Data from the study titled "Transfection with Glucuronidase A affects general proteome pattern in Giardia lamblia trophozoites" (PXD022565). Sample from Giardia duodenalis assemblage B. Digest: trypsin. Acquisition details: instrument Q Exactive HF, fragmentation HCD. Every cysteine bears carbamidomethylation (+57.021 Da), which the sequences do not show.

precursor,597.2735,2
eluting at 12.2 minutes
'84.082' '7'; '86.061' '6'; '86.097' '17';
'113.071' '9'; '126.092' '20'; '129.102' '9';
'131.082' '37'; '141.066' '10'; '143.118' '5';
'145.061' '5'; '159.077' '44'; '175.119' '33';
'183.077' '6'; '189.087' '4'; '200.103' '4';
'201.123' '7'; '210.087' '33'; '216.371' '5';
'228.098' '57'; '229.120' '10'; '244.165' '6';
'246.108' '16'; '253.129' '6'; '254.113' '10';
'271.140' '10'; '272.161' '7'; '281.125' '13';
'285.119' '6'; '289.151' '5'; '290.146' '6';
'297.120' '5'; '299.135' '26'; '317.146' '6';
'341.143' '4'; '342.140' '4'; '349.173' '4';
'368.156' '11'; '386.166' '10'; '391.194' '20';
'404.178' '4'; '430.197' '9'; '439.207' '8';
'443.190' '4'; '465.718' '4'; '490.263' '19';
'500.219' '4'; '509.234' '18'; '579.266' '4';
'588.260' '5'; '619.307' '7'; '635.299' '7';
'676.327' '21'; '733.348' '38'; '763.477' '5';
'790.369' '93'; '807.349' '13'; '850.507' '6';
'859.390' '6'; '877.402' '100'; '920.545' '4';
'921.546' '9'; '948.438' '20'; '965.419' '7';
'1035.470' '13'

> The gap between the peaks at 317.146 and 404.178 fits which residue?
The spacing comes out at 87.032. That corresponds to serine (S), residue mass 87.032.

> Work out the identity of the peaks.
y1 +R = 175.12; y2 +D = 290.15; y3 +T = 391.19; y4 +V = 490.26; y5 +E = 619.31; y6 +G = 676.33; y7 +G = 733.35; y8 +G = 790.37; y9 +S = 877.40; y9++ = 439.21; y10 +A = 948.44; y11 +S = 1035.47; b2 +GT = 159.08; b3 +S = 246.11; b4 +A = 317.15; b5 +S = 404.18; y9-H2O = 859.39; y9-H2O++ = 430.20; y10-H2O++ = 465.72; y11-H2O++ = 509.23; b2-H2O = 141.07; b3-H2O = 228.10; b4-H2O = 299.14; b5-H2O = 386.17; b6-H2O = 443.19; a2 = 131.08; a4 = 289.15; internal-SG = 145.06; internal-TS = 189.09; internal-VT = 201.12; internal-EV = 229.12

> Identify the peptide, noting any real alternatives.
#1 GTSASGGGEVTDR | almost certain

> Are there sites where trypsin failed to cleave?
Count: 0.

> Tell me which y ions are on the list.
y1, y2, y3, y4, y5, y6, y7, y8, y9, y10 and y11.

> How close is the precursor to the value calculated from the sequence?
Referenced to the computed m/z of 597.2733, the error is +0.4 ppm.

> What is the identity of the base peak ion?
At m/z 877.402 the ion is y9, which denotes the last 9 residues (SGGGEVTDR), charge 1+.